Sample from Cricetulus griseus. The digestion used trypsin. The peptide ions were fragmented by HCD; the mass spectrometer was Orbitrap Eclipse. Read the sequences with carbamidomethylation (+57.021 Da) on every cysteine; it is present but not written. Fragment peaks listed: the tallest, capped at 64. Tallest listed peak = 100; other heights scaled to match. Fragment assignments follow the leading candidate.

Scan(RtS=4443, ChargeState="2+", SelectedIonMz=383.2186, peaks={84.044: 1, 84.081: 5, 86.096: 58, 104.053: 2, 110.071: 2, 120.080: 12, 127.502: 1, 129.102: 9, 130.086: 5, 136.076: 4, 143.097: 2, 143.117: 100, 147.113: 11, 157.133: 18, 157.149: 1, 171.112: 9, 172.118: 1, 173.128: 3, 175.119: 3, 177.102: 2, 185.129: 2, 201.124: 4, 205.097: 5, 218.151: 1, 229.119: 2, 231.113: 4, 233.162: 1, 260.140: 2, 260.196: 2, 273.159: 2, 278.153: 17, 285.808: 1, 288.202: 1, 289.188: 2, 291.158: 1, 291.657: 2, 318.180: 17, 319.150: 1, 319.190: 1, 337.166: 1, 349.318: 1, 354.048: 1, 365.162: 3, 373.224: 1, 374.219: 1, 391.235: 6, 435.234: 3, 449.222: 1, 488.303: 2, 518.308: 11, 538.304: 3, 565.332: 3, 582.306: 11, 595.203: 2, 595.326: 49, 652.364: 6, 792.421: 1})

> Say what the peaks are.
147.113 (y1 +K) | 278.153 (y2 +M) | 391.235 (y3 +L) | 538.304 (y4 +F) | 595.326 (y5 +G) | 171.112 (b2 +GI) | 129.102 (y1-18) | 130.086 (y1-17) | 260.140 (y2-18) | 373.224 (y3-18) | 143.117 (a2) | 177.102 (internal GF-28) | 205.097 (internal GF) | 318.180 (internal IGF) | 449.222 (internal GFLM) | 84.081 (immonium K-17) | 86.096 (immonium L/I) | 104.053 (immonium M) | 120.080 (immonium F)

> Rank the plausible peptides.
GIGFLMK (0.98)

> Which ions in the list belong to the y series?
y1, y2, y3, y4 and y5.